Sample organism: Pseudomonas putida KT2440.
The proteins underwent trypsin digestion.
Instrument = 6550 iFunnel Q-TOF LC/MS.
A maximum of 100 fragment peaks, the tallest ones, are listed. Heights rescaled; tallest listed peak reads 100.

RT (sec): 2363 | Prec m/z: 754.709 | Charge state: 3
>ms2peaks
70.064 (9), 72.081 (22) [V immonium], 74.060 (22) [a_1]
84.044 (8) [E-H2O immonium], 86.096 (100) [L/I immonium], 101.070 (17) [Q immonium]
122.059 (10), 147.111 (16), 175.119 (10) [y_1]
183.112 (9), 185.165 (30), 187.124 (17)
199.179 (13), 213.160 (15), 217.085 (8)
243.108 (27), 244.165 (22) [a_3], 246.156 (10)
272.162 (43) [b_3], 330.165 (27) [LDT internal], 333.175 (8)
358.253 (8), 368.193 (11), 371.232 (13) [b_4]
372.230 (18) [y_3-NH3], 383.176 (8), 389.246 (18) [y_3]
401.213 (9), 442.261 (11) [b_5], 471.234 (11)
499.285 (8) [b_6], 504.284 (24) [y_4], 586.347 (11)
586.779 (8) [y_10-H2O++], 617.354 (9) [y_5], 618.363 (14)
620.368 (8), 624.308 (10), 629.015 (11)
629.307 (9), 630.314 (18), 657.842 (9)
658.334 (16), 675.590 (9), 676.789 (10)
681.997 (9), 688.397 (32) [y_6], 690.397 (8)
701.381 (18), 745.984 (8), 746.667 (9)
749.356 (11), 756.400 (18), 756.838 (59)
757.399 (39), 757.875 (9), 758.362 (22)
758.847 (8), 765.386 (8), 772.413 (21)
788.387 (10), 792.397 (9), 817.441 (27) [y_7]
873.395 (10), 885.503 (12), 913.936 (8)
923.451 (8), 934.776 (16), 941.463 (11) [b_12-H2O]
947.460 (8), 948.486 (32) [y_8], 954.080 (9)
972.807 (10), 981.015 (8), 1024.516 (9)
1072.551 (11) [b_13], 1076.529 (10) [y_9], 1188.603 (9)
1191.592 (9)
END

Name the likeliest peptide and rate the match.
1. TGLVAGSGGASTLNQMEALDTLR, 0.99

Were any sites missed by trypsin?
Zero missed sites.

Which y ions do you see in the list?
y1, y3, y4, y5, y6, y7, y8 and y9.